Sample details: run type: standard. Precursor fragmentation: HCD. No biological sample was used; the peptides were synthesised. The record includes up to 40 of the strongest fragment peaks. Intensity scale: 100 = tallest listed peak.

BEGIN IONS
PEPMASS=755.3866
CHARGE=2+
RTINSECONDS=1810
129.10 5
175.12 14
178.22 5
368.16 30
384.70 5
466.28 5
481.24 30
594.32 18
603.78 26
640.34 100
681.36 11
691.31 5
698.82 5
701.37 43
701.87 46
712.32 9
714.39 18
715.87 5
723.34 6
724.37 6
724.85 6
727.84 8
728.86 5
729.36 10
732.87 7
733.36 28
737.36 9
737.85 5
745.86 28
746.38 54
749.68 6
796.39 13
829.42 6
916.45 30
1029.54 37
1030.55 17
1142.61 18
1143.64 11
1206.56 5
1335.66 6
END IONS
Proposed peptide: TEHLLSDFTYKR
Match confidence: very high
Calculated monoisotopic mass: 1508.7623 Da | Precursor error: -2.4 ppm | Share of listed intensity explained: 55% | Measured neutral mass: 1508.759 Da | Residues whose order the peaks leave open: T1-E2, F8-T9, Y10-K11
Fragment matches:
175.12 y1
368.16 b3
466.28 y3
481.24 b4
594.32 b5
640.34 y10(2+)
681.36 b6
714.39 y5
746.38 p-H2O(2+)
796.39 b7
829.42 y6
916.45 y7
1029.54 y8
1142.61 y9
1335.66 b11